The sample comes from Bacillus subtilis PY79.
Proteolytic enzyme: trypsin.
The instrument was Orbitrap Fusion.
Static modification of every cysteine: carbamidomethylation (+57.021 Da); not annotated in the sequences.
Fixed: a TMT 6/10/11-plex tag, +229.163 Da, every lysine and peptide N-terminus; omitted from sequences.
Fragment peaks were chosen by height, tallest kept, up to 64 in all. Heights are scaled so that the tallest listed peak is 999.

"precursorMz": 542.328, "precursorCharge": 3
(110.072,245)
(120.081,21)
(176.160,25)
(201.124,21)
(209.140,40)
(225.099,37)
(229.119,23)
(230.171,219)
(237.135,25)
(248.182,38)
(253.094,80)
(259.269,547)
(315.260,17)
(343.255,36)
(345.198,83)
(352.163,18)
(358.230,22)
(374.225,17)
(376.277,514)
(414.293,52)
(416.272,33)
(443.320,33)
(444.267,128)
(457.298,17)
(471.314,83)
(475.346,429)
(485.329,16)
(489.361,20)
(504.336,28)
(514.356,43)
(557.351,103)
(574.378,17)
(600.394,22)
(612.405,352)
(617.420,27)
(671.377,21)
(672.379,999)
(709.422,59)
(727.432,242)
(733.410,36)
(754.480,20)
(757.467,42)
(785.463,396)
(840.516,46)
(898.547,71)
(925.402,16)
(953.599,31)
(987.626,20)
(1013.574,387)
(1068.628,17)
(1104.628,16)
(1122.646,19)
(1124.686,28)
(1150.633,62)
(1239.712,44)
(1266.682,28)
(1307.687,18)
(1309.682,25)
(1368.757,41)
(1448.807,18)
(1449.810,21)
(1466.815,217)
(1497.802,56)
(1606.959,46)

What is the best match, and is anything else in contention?
DVLDLIDHVK
Chance of being right: 0.99
Next best: none found

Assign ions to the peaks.
H immonium 110.072
int(LD-CO) 201.124
int(HV-CO) 209.140
int(DH-CO) 225.099
int(LD) 229.119
cleaved tag 230.171
int(HV) 237.135
int(DH) 253.094
b1 345.198
int(DHV) 352.163
y1 376.277
a2 416.272
b2 444.267
y2 475.346
b3 557.351
y3 612.405
b4 672.379
y4-H2O 709.422
y4 727.432
a5 757.467
b5 785.463
y5 840.516
b6 898.547
y6 953.599
b7 1013.574
y7 1068.628
a8 1122.646
b8 1150.633

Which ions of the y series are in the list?
y1, y2, y3, y4, y5, y6 and y7.

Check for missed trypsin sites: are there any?
None.

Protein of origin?
UDP-N-acetylenolpyruvoylglucosamine reductase (murB, P18579), residues 272 to 281.